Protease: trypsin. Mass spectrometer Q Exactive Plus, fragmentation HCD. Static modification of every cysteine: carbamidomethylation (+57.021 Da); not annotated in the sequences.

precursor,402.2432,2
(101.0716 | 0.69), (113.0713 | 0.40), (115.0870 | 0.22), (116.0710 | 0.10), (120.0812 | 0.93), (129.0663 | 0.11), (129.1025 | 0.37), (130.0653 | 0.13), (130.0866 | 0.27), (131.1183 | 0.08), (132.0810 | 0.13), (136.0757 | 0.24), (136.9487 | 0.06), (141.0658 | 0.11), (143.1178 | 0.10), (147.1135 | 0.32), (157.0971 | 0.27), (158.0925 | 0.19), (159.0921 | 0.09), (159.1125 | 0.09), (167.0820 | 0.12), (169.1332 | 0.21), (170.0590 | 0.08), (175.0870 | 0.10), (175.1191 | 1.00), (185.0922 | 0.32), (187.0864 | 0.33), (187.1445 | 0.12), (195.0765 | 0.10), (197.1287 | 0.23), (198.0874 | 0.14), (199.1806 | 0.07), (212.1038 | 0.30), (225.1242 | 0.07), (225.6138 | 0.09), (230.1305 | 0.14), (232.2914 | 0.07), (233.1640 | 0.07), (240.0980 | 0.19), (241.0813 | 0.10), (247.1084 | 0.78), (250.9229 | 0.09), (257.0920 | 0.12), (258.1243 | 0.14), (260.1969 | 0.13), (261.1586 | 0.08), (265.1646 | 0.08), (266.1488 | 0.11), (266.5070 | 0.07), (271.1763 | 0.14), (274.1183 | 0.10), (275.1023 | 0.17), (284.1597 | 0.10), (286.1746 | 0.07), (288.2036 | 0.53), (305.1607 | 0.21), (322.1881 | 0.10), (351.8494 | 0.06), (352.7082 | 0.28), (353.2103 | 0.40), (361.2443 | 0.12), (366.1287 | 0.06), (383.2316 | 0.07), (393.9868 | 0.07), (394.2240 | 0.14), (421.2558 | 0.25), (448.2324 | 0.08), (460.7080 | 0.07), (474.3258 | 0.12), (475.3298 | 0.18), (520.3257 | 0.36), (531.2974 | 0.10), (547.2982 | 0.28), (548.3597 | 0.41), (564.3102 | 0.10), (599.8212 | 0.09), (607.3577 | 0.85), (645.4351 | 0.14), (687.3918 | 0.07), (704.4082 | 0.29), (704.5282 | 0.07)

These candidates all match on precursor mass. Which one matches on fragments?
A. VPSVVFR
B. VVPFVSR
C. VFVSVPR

A, sequence VPSVVFR.

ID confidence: near certain, 99%
Peak labels: [(175.1191, "y1"), (120.0812, "imm F"), (607.3577, "y5"), (520.3257, "y4"), (704.4082, "y6"), (352.7082, "y6²⁺"), (421.2558, "y3"), (197.1287, "b2"), (169.1332, "a2"), (305.1607, "y2-NH3"), (158.0925, "y1-NH3"), (266.1488, "b3-H2O"), (284.1597, "b3"), (322.1881, "y2"), (286.1746, "internal SVV"), (383.2316, "b4")]